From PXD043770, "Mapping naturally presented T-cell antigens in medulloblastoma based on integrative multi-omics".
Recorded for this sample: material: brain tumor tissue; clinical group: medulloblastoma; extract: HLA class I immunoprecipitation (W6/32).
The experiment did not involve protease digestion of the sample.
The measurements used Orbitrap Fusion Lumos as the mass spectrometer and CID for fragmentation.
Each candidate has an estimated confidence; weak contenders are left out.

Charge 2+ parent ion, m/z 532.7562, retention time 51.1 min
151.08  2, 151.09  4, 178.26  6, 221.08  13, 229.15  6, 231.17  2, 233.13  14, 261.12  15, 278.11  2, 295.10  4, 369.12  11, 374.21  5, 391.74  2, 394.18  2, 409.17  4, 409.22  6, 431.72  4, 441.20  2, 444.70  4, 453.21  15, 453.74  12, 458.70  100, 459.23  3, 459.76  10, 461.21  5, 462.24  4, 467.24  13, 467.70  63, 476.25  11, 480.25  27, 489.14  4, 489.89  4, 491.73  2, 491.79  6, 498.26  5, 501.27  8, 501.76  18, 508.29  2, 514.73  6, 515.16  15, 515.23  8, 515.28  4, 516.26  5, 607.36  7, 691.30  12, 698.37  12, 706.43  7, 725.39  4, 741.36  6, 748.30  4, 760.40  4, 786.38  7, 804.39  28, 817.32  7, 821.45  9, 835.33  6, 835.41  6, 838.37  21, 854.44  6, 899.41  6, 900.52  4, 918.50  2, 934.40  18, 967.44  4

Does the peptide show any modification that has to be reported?
None to report.

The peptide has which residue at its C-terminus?
The residue is phenylalanine (F).

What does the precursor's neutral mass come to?
The value is 1063.498 Da, the product of (m/z − 1.00728) and 2.

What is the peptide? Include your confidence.
PYITEHTGF [confident]

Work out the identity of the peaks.
233.13 -> a2; 261.12 -> b2; 374.21 -> b3; 461.21 -> y4; 691.30 -> y6; 741.36 -> b6; 786.38 -> y7-H2O; 804.39 -> y7; 967.44 -> y8

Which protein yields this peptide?
Integrator complex subunit 9 (INTS9, Q9NV88), residues 111 to 119.

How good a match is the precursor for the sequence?
With a calculated m/z of 532.7560, the error comes to +0.4 ppm.

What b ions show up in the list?
b2, b3 and b6.

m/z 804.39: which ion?
That peak, m/z 804.39, is y7: the last 7 residues (ITEHTGF), charge 1+.